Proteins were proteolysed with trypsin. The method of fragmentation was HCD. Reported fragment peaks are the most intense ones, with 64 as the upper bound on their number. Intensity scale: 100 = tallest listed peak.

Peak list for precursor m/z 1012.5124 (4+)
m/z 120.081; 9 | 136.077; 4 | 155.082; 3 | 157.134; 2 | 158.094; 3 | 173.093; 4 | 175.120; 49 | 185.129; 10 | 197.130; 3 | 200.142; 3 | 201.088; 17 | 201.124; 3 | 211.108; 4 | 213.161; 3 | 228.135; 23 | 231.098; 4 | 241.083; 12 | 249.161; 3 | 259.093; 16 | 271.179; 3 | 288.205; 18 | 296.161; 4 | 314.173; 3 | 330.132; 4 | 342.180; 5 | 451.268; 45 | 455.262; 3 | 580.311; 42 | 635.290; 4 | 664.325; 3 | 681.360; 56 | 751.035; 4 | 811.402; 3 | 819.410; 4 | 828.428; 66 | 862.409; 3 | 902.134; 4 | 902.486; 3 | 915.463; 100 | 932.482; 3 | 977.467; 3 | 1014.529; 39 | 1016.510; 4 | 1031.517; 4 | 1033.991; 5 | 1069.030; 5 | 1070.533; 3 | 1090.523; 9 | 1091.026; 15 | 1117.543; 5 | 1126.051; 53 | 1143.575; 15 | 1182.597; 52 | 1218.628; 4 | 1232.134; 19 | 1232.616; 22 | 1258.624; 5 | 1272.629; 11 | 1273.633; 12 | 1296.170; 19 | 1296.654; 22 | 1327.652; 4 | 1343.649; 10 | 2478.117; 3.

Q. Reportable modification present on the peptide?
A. Modifications to report: none.

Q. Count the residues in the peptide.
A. Its length is 35 residues.

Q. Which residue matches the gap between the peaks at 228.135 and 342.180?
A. A residue mass of 114.043, that of asparagine (N), matches the observed gap of 114.045.

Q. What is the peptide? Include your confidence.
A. VQNIIFHENYSSPGLHDDIALVQLAEEVSFTEYIR
How sure: firm
Other contenders: none

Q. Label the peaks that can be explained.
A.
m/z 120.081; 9 imm. F | 136.077; 4 imm. Y | 155.082; 3 internal PG | 157.134; 2 internal IA-CO | 158.094; 3 y1-NH3 | 173.093; 4 internal AE-CO | 175.120; 49 y1 | 185.129; 10 internal IA | 197.130; 3 unassigned | 200.142; 3 a2 | 201.088; 17 internal AE | 201.124; 3 unassigned | 211.108; 4 b2-NH3 | 213.161; 3 internal LV | 228.135; 23 b2 | 231.098; 4 internal TE | 241.083; 12 internal EE-H2O | 249.161; 3 unassigned | 259.093; 16 internal EE | 271.179; 3 y2-NH3 | 288.205; 18 y2 | 296.161; 4 internal LAE-H2O | 314.173; 3 internal LAE | 330.132; 4 internal AEE | 342.180; 5 b3 | 451.268; 45 y3 | 455.262; 3 b4 | 580.311; 42 y4 | 635.290; 4 unassigned | 664.325; 3 y5-NH3 | 681.360; 56 y5 | 751.035; 4 b20^3 | 811.402; 3 y6-NH3 | 819.410; 4 unassigned | 828.428; 66 y6 | 862.409; 3 unassigned | 902.134; 4 b24^3 | 902.486; 3 unassigned | 915.463; 100 y7 | 932.482; 3 unassigned | 977.467; 3 unassigned | 1014.529; 39 y8 | 1016.510; 4 unassigned | 1031.517; 4 unassigned | 1033.991; 5 b18^2 | 1069.030; 5 unassigned | 1070.533; 3 unassigned | 1090.523; 9 b19^2 | 1091.026; 15 b19^2 13C | 1117.543; 5 b20-NH3^2 | 1126.051; 53 b20^2 | 1143.575; 15 y9 | 1182.597; 52 b21^2 | 1218.628; 4 unassigned | 1232.134; 19 b22^2 | 1232.616; 22 unassigned | 1258.624; 5 b10 | 1272.629; 11 y10 | 1273.633; 12 y10 13C | 1296.170; 19 b23^2 | 1296.654; 22 unassigned | 1327.652; 4 b11-H2O | 1343.649; 10 y11 | 2478.117; 3 unassigned.

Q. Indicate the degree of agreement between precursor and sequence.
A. That is an error of +3.5 ppm, since the calculated m/z is 1012.5088.

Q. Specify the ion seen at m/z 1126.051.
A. Identity of m/z 1126.051: b20^2 - the first 20 residues (VQNIIFHENYSSPGLHDDIA), charge 2+.